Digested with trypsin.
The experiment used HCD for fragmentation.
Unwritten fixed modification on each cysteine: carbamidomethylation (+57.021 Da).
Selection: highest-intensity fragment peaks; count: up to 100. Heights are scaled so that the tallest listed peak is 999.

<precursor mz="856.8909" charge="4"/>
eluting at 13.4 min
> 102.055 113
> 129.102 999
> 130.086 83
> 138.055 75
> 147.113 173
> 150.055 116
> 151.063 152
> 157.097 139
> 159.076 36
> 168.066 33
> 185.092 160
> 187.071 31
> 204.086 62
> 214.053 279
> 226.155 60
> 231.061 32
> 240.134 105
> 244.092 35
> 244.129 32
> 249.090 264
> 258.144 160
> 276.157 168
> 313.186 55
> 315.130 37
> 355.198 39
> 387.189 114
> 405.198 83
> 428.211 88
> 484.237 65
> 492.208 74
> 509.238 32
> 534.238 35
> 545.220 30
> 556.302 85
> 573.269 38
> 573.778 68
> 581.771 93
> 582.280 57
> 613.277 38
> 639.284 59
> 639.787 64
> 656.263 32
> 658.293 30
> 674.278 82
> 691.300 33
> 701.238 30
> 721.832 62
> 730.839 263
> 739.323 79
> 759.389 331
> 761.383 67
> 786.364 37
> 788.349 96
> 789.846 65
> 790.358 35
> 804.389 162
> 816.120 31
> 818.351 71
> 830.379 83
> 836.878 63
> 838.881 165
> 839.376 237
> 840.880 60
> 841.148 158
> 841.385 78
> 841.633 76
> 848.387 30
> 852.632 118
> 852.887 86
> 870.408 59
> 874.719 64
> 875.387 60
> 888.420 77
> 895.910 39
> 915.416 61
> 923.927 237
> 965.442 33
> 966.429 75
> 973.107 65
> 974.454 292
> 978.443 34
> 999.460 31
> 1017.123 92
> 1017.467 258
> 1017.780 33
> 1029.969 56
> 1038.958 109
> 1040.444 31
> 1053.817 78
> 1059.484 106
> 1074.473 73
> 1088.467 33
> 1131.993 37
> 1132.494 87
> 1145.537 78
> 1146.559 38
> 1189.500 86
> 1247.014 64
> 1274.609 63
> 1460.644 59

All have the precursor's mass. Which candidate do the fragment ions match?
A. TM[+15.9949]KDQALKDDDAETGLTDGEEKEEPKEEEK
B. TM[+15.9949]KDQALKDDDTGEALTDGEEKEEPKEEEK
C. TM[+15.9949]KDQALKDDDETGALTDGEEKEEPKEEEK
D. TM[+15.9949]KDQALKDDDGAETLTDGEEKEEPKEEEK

TM[+15.9949]KDQALKDDDAETGLTDGEEKEEPKEEEK, listed as A. Matching the b and y ions to the spectrum gives 29 for A, 24 for B, 24 for C and 24 for D.

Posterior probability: 99%
Peak labels: 102.06 -> imm. E | 129.10 -> y1-H2O | 130.09 -> y1-NH3 | 147.11 -> y1 | 159.08 -> int. TG | 185.09 -> b2-CH4SO | 187.07 -> int. DA | 226.16 -> int. PK | 231.06 -> int. DD | 244.09 -> int. DQ | 244.13 -> int. KD | 249.09 -> b2 | 258.14 -> y2-H2O | 276.16 -> y2 | 313.19 -> b3-CH4SO | 315.13 -> int. DQA | 355.20 -> int. EPK | 387.19 -> y3-H2O | 405.20 -> y3 | 428.21 -> b4-CH4SO | 484.24 -> int. KEEP | 492.21 -> b4 | 509.24 -> y8++ | 534.24 -> y4 | 573.27 -> b10-NH3++ | 581.77 -> b10++ | 613.28 -> int. PKEEE | 639.28 -> b11++ | 639.79 -> b11++ 13C | 674.28 -> b6-NH3 | 691.30 -> b6 | 721.83 -> y12-H2O++ | 730.84 -> y12++ | 739.32 -> b13++ | 759.39 -> y6 | 786.36 -> b7-H2O | 788.35 -> y13++ | 789.85 -> b14++ | 804.39 -> b7 | 818.35 -> b15++ | 830.38 -> y14-NH3++ | 838.88 -> y14++ | 839.38 -> y14++ 13C | 852.63 -> precursor-NH3++++ | 852.89 -> precursor-NH3++++ 13C | 870.41 -> y7-H2O | 888.42 -> y7 | 915.42 -> y16-NH3++ | 923.93 -> y16++ | 965.44 -> y17-H2O++ | 974.45 -> y17++ | 978.44 -> y26+++ | 999.46 -> y8-H2O | 1017.47 -> y8 | 1029.97 -> y18-H2O++ | 1038.96 -> y18++ | 1059.48 -> y28+++ | 1074.47 -> y19++ | 1131.99 -> y20++ | 1132.49 -> y20++ 13C | 1189.50 -> y21++ | 1247.01 -> y22++ | 1274.61 -> y10 | 1460.64 -> b13-NH3